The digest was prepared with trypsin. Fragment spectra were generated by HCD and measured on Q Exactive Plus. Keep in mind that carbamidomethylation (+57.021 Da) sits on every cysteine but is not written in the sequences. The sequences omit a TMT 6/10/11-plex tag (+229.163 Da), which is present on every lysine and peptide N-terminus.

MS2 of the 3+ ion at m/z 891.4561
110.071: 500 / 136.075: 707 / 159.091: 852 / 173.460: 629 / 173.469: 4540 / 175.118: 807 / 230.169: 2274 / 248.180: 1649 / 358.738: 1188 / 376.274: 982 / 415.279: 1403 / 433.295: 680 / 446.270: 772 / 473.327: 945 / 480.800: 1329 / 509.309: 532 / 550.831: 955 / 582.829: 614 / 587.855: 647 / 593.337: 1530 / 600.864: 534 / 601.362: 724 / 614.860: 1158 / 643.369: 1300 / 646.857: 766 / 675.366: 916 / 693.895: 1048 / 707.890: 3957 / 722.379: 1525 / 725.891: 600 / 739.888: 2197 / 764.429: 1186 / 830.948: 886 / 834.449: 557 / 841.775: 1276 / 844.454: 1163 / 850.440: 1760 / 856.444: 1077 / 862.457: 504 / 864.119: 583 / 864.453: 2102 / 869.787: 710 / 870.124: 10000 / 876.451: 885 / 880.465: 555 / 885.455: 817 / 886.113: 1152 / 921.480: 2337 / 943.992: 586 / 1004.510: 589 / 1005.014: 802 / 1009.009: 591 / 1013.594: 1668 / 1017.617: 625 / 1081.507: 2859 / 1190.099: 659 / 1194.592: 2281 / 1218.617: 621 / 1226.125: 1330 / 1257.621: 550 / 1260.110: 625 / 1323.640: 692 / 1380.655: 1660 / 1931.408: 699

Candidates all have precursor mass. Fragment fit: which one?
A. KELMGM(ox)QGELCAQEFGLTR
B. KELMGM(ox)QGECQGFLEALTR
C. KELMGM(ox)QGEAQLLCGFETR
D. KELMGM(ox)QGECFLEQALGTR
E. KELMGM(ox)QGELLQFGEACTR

The answer is A, KELMGM(ox)QGELCAQEFGLTR.

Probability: 99%
Fragment matches: y1+ (175.118) | tag ion (230.169) | b2++ (358.738) | b3++ (415.279) | y4+ (446.270) | b4++ (480.800) | b5++ (509.309) | b6++ (582.829) | y5+ (593.337) | b7++ (646.857) | b8++ (675.366) | y6+ (722.379) | b9++ (739.888) | y7+ (850.440) | p-CH4SO+++ (870.124) | b11++ (876.451) | p-H2O+++ (885.455) | y8+ (921.480) | b5+ (1017.617) | y9+ (1081.507) | b17-H2O++ (1190.099) | y10+ (1194.592) | y11+ (1323.640) | y12+ (1380.655)